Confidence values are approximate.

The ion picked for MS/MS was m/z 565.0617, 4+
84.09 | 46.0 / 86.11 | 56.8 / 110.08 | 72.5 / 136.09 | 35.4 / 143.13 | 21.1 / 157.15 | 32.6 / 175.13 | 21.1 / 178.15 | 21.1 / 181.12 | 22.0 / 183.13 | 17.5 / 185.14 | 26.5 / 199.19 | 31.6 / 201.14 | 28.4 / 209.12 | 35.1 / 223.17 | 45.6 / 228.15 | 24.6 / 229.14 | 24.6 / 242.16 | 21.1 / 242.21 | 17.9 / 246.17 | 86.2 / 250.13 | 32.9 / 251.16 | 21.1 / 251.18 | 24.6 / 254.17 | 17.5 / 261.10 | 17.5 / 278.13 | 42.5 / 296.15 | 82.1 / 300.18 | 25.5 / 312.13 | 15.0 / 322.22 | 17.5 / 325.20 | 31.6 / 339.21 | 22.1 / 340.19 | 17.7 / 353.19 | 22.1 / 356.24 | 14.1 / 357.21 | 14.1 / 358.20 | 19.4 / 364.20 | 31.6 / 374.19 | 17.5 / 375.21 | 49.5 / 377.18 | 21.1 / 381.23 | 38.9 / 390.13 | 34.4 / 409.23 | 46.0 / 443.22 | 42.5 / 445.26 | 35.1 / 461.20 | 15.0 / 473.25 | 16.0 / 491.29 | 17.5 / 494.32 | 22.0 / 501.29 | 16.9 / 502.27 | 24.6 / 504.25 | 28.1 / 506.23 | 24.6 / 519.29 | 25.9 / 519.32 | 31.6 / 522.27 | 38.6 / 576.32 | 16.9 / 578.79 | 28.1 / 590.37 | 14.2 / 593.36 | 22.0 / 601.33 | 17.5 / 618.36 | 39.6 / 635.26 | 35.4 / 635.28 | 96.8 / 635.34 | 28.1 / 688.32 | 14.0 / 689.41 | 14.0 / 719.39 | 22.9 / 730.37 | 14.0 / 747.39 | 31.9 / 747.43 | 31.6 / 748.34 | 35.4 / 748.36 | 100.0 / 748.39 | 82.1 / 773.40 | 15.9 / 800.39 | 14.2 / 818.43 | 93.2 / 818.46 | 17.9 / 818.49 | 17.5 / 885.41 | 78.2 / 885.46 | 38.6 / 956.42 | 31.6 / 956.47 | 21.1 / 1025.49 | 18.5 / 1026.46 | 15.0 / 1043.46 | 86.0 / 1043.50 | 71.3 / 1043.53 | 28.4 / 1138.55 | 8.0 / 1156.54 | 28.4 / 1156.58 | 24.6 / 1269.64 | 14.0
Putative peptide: SLEDFLGQEHLIGKDAPLFK
Conf.: low
Other candidates: SLEDFIGQEHLIGKDAPLFK (low)
Measured neutral mass: 2256.218 Da
Peak identities (top candidate):
mz,ion
504.25,y4
818.43,y7
748.36,y13++
201.14,b2
445.26,b4
1156.54,b10
578.79,b10++
1269.64,b11
635.28,b11++
800.39,y7-H2O
183.13,b2-H2O
312.13,b3-H2O
1138.55,b10-H2O
86.11,L/I immonium
110.08,H immonium

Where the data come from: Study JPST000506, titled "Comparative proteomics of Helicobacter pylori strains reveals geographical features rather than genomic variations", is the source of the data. Recorded for this sample: organism: Helicobacter pylori. Protease for the digest: trypsin. Fragment masses are of low resolution, good to about 0.5 m/z.